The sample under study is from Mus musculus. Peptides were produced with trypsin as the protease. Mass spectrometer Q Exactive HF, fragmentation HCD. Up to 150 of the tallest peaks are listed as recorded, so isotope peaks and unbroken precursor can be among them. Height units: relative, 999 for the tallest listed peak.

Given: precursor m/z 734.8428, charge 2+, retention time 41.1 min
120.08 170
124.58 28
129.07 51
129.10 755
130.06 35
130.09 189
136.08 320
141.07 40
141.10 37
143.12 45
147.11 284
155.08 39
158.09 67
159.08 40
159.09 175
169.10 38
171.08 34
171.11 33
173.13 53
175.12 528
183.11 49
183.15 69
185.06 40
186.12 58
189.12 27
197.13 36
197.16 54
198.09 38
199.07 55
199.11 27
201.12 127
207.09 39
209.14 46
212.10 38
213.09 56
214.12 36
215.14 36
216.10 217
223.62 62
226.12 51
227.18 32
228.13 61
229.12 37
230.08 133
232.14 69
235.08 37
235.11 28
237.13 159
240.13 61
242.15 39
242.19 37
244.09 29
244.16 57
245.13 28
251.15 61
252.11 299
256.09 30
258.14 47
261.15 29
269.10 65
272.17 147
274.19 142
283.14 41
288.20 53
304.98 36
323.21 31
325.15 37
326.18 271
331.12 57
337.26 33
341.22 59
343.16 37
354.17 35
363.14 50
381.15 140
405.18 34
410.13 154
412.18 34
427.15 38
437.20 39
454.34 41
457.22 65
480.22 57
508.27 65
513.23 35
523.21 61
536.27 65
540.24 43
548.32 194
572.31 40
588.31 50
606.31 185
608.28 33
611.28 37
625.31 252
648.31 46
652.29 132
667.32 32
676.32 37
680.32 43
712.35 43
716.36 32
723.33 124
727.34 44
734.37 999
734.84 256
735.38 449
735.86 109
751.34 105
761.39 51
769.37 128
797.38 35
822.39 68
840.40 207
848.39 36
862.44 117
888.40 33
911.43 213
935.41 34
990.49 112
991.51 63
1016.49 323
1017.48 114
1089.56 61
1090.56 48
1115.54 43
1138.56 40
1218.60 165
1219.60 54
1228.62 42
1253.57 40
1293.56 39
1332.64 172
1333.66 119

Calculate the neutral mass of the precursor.
Evaluating 2 × (m/z − 1.00728) gives 1467.671 Da.

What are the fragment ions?
189.12 -> y(2) +VA | 326.18 -> y(3) +H | 457.22 -> y(4) +M | 625.31 -> y(6) +PA | 712.35 -> y(7) +S | 769.37 -> y(8) +G | 840.40 -> y(9) +A | 911.43 -> y(10) +A | 1138.56 -> y(13) +GGL | 1253.57 -> y(14) +D | 216.10 -> b(2) +TN | 331.12 -> b(3) +D | 171.11 -> y(2)-H2O | 751.34 -> y(8)-H2O | 822.39 -> y(9)-H2O | 198.09 -> b(2)-H2O | 199.07 -> b(2)-NH3 | 427.15 -> b(5)-H2O | 540.24 -> b(6)-H2O | 611.28 -> b(7)-H2O | 734.84 -> prec 2+

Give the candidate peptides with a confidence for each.
1. TNDGGLAAGSPAMHVA, probability 0.99

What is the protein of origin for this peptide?
A-kinase anchor protein 8 (Akap8, Q9DBR0), residues 63 to 78.

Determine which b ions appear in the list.
b2 and b3.

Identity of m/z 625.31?
m/z 625.31 is due to y(6), that is, the last 6 residues (PAMHVA), charge 1+.